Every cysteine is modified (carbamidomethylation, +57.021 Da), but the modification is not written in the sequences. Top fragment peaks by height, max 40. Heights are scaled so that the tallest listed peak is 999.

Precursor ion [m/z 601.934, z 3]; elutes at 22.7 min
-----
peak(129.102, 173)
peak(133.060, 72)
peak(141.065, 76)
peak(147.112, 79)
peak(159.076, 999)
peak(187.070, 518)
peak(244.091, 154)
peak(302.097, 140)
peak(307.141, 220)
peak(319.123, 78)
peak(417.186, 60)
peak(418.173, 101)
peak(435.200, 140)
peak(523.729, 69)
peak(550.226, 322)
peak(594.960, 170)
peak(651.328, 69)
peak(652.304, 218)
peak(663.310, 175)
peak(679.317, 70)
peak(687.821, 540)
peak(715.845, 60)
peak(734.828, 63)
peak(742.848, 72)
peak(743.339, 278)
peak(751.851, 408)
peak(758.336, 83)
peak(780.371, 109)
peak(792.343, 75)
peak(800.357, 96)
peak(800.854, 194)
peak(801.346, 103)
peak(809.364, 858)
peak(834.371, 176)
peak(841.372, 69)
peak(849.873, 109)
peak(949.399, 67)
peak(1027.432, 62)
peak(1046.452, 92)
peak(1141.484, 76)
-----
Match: DADQARTPDGNLDQCK
Certainty: 99%
Could also be: nothing close
Modified residues: only the fixed ones; Explained intensity: 85%; Backbone bonds with an ion: 13 of 15; Protein match: High affinity cationic amino acid transporter 1 (SLC7A1, P30825); Protein positions: 614-629; Protein's organism: Homo sapiens; Order not fixed by the main ion series: D1-A2, R6-T7
Annotation:
m/z 129.102: y1-18
m/z 147.112: y1
m/z 159.076: a2
m/z 187.070: b2
m/z 244.091: internal DQ
m/z 302.097: b3
m/z 307.141: y2
m/z 417.186: y3-18
m/z 418.173: y3-17
m/z 435.200: y3
m/z 523.729: y9^2
m/z 550.226: y4
m/z 652.304: y11^2
m/z 663.310: y5
m/z 687.821: y12^2
m/z 742.848: y13-18^2
m/z 743.339: y13-17^2
m/z 751.851: y13^2
m/z 758.336: b7
m/z 800.357: y14-18^2
m/z 800.854: y14-17^2
m/z 809.364: y14^2
m/z 834.371: y7
m/z 949.399: y8
m/z 1027.432: b10
m/z 1046.452: y9
m/z 1141.484: b11

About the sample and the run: This one is from Homo sapiens. The fragments were produced by HCD.